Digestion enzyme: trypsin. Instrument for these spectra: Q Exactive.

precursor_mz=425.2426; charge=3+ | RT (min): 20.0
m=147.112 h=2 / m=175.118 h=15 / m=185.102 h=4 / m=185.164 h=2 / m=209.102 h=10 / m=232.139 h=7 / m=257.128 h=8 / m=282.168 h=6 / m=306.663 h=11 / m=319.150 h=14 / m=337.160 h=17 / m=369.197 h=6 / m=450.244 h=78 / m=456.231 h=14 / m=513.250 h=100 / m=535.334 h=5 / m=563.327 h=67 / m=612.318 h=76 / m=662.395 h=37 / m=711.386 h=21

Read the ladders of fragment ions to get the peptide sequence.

Neutral mass 1272.706 Da (precursor m/z 425.2426, 3+).

Series: y; read from: C-terminus; start: water plus a proton (19.018):
y1 175.118: +156.100 = R
y2 232.139: +57.021 = G
y3 369.197: +137.058 = H
y4 456.231: +87.034 = S
y5 513.250: +57.019 = G
y6 612.318: +99.068 = V
y7 711.386: +99.068 = V
Remainder from the last y ion to MH+: 562.33 = unidentified residues

The b ions, taken from the N-terminus, build up from a proton (1.007):
b2 209.102: +208.095 = perhaps A + H (order unknown)
b3 337.160: +128.058 = Q
b4 450.244: +113.084 = L/I
b5 563.327: +113.083 = L/I
b6 662.395: +99.068 = V

Putting the steps together: (208.095 Da)QLLVVGSHGR. This is not a full sequence. L = Leu or Ile.

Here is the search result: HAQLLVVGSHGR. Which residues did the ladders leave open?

HA accounts for the 208.095 gap (calc. 208.096).
The peptide's calculated mass is 1272.705 Da.

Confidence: high, 99%
Explained peaks: 175.118 = y1 | 185.102 = y3 2+ | 209.102 = b2 | 232.139 = y2 | 257.128 = y5 2+ | 282.168 = b5 2+ | 306.663 = y6 2+ | 319.150 = b3-H2O | 337.160 = b3 | 369.197 = y3 | 450.244 = b4 | 456.231 = y4 | 513.250 = y5 | 535.334 = a5 | 563.327 = b5 | 612.318 = y6 | 662.395 = b6 | 711.386 = y7